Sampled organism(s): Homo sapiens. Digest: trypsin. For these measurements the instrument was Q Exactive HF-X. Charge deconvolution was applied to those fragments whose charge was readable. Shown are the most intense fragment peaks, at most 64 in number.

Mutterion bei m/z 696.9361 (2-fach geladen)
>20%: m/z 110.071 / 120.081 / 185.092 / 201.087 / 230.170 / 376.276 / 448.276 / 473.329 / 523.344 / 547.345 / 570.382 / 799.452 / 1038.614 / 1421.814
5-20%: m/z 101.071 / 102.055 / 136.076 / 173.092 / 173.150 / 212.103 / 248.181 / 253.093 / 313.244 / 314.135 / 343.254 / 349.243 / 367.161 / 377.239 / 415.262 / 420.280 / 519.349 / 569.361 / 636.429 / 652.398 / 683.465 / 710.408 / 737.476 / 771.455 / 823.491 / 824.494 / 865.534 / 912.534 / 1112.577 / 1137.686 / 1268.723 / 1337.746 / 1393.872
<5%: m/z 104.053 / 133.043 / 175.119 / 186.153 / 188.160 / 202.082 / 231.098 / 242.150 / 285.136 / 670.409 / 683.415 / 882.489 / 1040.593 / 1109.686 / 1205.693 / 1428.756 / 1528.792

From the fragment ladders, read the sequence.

For the precursor at m/z 696.9361 in charge state 2+, the neutral mass is 1391.858 Da.

y series, reading in from the C-terminus, initial value water plus a proton (19.018):
y1 376.276: +357.258 = K(+229.16)
y2 473.329: +97.053 = P
y3 570.382: +97.053 = P
y4 683.465: +113.083 = L/I
From the last y ion to the intact peptide (MH+): 709.40 = residues not identified by this step

Series: b; read from: N-terminus; start: a proton (1.007):
b1 377.239: +376.232 = F with the terminal +229.16
b2 448.276: +71.037 = A
b3 547.345: +99.069 = V
b4 710.408: +163.063 = Y
b5 823.491: +113.083 = L/I
Last b ion to whole peptide (MH+, less water): 551.36 = residues not identified by this step

The matching peptide is (+229.16)-FAVYLPPK(+229.16); 1391.858 Da is its calculated mass. Note that the steps do not separate L from I.

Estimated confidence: 99%
What each peak is:
ion	m/z
cleaved tag	230.170
y(1)	376.276
y(3)	570.382
y(2)	473.329
imm(F)	120.081
b(3)	547.345
b(2)	448.276
b(1)	377.239
b(4)	710.408
imm(Y)	136.076
a(1)	349.243
y(4)	683.465
a(2)	420.280
b(5)	823.491
a(3)	519.349